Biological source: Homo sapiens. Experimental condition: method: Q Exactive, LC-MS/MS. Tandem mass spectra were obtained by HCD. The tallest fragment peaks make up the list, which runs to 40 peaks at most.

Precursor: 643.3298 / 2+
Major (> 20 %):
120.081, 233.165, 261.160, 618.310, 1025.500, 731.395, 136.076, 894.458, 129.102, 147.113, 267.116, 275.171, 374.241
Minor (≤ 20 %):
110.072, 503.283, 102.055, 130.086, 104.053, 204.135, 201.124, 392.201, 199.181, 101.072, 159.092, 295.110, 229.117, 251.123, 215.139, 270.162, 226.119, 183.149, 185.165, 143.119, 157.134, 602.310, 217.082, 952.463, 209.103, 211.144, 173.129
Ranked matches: {"LFMYLN[Deamidated]EVAGK": "near certain, 99%"}
Cleavages seen: 9 of 10 | Protein: Argininosuccinate synthase (ASS1, P00966) | Measured neutral mass: 1284.645 Da | Order not fixed by the main ion series: L1-F2
Annotated peaks:
E immonium: 102.055
M immonium: 104.053
F immonium: 120.081
y1-H2O: 129.102
y1-NH3: 130.086
Y immonium: 136.076
y1: 147.113
int. LN[Deamidated]-CO: 201.124
y2: 204.135
int. LN[Deamidated]: 229.117
a2: 233.165
b2: 261.160
int. MY-CO: 267.116
y3: 275.171
int. MY: 295.110
y4: 374.241
b3: 392.201
y5: 503.283
y6: 618.310
y7: 731.395
y8: 894.458
y9: 1025.500